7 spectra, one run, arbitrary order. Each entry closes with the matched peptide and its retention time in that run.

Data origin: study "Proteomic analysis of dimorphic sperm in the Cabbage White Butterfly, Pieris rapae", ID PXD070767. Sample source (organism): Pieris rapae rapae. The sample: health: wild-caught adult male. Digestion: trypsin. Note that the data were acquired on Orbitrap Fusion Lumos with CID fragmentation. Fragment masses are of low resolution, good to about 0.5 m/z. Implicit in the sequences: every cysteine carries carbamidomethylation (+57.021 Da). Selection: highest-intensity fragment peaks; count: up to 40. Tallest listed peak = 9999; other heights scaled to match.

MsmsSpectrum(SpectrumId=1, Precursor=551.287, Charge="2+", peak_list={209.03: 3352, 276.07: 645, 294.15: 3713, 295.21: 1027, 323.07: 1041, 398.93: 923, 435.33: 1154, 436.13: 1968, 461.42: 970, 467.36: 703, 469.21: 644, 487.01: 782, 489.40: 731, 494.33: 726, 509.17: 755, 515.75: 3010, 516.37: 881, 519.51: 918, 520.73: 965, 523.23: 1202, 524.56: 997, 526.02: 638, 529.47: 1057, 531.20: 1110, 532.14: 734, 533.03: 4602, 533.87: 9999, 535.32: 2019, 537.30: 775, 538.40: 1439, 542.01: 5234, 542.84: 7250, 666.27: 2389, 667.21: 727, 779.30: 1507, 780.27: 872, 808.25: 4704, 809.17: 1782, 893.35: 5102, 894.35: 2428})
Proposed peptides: {"AHNLGSIDFK": "very high"}
Annotated peaks: precursor-H2O++ = 542.01, y8 = 893.35, b8 = 808.25, y2 = 294.15, b2 = 209.03, y9++ = 515.75, y8 13C = 894.35, y6 = 666.27, b4 = 436.13, b8 13C = 809.17, y7 = 779.30, b3 = 323.07, y7 13C = 780.27, y6 13C = 667.21, y2-H2O = 276.07
Retention time: 48.9 min

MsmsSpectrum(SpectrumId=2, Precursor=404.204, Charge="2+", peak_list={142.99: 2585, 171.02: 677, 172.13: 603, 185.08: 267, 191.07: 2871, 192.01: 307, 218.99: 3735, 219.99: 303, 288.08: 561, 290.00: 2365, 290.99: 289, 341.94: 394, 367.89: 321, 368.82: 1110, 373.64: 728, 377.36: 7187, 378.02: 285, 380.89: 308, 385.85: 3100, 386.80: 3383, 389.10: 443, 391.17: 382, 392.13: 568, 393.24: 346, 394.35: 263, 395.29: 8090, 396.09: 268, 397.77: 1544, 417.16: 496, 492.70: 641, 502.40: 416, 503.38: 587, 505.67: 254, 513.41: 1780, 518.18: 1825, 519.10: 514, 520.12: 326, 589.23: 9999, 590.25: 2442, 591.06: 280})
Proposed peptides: {"SMATEIR": "high"}
Annotated peaks: y5 = 589.23, precursor-H2O++ = 395.29, b2 = 218.99, a2 = 191.07, y5 13C = 590.25, b3 = 290.00, y4 = 518.18, y2 = 288.08, y4 13C = 519.10, y3 = 417.16, b4 = 391.17, b5 = 520.12
Retention time: 37.4 min

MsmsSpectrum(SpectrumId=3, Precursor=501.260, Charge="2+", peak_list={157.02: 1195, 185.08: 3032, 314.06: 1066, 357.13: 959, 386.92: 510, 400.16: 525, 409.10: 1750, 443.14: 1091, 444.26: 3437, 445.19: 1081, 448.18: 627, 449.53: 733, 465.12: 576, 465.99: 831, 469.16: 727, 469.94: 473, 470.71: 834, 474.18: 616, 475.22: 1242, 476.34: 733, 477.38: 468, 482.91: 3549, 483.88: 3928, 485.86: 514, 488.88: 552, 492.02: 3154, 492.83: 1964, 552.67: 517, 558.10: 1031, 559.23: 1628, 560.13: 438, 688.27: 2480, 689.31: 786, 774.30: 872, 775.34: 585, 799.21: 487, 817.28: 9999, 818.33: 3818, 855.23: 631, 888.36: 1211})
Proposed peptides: {"LAEEDSPIK": "very high"}
Annotated peaks: y7 = 817.28, y7 13C = 818.33, y4 = 444.26, precursor-H2O++ = 492.02, b2 = 185.08, y6 = 688.27, y7++ = 409.10, y5 = 559.23, y8 = 888.36, a2 = 157.02, b4 = 443.14, y4 13C = 445.19, b3 = 314.06, b5 = 558.10, y3 = 357.13, y6 13C = 689.31, b8 = 855.23, y7-H2O++ = 400.16, y7-H2O = 799.21, y5 13C = 560.13
Retention time: 43.2 min

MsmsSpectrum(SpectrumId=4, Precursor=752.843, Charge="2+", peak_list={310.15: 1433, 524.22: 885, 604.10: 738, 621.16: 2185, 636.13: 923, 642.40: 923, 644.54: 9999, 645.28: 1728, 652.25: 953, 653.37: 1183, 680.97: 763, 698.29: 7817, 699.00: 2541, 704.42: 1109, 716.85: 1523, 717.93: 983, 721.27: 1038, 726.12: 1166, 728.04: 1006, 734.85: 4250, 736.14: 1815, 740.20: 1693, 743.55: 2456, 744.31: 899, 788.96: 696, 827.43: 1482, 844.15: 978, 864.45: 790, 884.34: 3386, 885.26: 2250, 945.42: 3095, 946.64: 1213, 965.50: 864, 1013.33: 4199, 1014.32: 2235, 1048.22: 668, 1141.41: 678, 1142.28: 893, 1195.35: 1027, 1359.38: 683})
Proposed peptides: {"TDFQEGSSETLYK": "very high"}
Annotated peaks: y11++ = 644.54, y9 = 1013.33, y8 = 884.34, precursor-H2O++ = 743.55, y8 13C = 885.26, y9 13C = 1014.32, b5 = 621.16, y6 = 740.20, y7 = 827.43, y2 = 310.15, y5 = 653.37, b11 = 1195.35, y4 = 524.22, b5-NH3 = 604.10, y10 = 1141.41
Retention time: 53.5 min

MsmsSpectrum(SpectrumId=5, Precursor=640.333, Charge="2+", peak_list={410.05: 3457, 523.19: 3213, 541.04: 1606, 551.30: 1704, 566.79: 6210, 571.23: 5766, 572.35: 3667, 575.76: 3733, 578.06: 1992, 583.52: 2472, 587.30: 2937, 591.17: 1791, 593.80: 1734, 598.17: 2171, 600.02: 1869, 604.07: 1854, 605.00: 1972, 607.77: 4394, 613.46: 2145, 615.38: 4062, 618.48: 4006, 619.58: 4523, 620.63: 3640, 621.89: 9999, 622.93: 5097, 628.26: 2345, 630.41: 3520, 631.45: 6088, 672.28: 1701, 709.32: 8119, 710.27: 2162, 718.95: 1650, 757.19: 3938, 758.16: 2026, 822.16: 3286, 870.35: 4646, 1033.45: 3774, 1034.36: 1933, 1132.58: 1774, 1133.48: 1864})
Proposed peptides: {"ICALLGEIYVE": "very high"}
Annotated peaks: y6 = 709.32, precursor-H2O++ = 631.45, b5 = 571.23, b8 = 870.35, b7 = 757.19, b9 = 1033.45, y3 = 410.05, y7 = 822.16, y4 = 523.19, b6 = 628.26, y6 13C = 710.27, b7 13C = 758.16, b9 13C = 1034.36, b10 = 1132.58
Retention time: 98.5 min

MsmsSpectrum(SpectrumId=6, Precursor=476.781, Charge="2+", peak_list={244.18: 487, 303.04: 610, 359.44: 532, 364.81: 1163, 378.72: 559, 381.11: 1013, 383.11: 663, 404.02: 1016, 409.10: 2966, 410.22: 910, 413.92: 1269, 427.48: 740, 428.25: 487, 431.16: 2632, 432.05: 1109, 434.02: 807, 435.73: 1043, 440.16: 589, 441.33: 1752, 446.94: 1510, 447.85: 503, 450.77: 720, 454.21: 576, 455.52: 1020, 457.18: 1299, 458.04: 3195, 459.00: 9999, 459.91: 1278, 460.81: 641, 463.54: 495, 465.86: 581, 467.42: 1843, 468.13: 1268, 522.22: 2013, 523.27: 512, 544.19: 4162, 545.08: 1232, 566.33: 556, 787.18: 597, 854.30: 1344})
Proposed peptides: {"[-17.0265]-QIALLQQR": "high"}
Annotated peaks: y4 = 544.19, b4 = 409.10, y3 = 431.16, b5 = 522.22, y4 13C = 545.08, y6++ = 364.81, a4 = 381.11, b4 13C = 410.22, y2 = 303.04, b5 13C = 523.27
Retention time: 81.4 min

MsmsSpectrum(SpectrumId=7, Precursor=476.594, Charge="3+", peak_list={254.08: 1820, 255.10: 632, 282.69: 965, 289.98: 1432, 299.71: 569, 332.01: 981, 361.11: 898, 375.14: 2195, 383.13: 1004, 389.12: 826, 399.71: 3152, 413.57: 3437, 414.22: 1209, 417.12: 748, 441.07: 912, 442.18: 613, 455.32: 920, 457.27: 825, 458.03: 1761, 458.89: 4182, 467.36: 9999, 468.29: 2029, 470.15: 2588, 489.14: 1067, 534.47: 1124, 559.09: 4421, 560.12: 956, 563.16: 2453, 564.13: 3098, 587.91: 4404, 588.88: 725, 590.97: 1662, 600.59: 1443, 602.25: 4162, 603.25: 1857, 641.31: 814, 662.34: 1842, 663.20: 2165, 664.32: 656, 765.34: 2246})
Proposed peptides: {"RPYM[+15.9949]VYLQLTK": "very high"}
Annotated peaks: y9++ = 587.91, y5 = 602.25, b6++ = 413.57, b4 = 564.13, b7++ = 470.15, y6 = 765.34, b5 = 663.20, y5 13C = 603.25, b2 = 254.08, b9++ = 590.97, b8++ = 534.47, y4 = 489.14, y6++ = 383.13, b5++ = 332.01, b4++ = 282.69, y3 = 361.11, a3 = 389.12, b10++ = 641.31, b3 = 417.12, b5 13C = 664.32
Retention time: 59.3 min